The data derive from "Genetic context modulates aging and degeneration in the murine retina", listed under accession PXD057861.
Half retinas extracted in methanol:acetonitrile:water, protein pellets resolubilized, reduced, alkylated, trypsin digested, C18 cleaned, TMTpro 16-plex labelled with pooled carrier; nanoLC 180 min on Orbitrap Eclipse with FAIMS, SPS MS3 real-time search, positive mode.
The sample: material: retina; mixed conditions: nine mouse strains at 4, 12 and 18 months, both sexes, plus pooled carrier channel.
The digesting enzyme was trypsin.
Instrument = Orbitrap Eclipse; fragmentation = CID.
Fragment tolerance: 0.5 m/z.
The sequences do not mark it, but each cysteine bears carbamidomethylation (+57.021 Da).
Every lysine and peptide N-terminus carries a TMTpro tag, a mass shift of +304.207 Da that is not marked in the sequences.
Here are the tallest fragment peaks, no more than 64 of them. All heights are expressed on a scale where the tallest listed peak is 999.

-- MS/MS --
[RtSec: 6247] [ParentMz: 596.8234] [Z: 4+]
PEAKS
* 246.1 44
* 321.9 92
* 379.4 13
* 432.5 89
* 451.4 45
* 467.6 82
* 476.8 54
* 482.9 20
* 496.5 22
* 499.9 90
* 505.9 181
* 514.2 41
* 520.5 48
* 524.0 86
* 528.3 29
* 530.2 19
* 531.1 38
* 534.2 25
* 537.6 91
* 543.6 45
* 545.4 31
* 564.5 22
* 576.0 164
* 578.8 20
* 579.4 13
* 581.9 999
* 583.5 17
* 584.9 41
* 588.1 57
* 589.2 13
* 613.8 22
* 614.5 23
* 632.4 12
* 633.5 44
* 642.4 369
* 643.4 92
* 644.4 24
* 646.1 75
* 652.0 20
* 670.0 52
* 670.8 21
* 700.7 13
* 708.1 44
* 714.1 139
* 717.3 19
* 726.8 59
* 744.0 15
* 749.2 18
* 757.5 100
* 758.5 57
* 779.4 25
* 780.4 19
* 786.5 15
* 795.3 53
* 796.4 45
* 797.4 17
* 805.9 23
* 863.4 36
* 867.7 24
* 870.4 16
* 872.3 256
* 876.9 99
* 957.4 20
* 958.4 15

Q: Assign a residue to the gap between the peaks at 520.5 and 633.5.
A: Measured gap 113.0 versus residue mass 113.1: a match to leucine or isoleucine (L/I).

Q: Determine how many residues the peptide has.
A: Number of residues: 18.

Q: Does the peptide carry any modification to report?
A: No.

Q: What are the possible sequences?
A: NTIYHLMLHSLDPLGEAR (prob. 0.99)

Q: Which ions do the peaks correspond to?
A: y2 = 246.1; y4 = 432.5; y5 = 545.4; y6 = 642.4; y6^2+ = 321.9; y7 = 757.5; y12^2+ = 670.0; y14^2+ = 795.3; y15^2+ = 876.9; b2 = 520.5; b3 = 633.5; b5^2+ = 467.6; b6^2+ = 524.0; b10^3+ = 505.9; b12^2+ = 872.3; b12^3+ = 581.9; b16^3+ or b9^2+ = 714.1; y6 iso1 = 643.4; y7 iso1 = 758.5

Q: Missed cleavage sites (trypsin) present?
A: Zero.

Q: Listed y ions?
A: y2, y4, y5, y6, y7, y12, y14 and y15.

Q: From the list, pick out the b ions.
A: b2, b3, b5, b6, b10 and b12.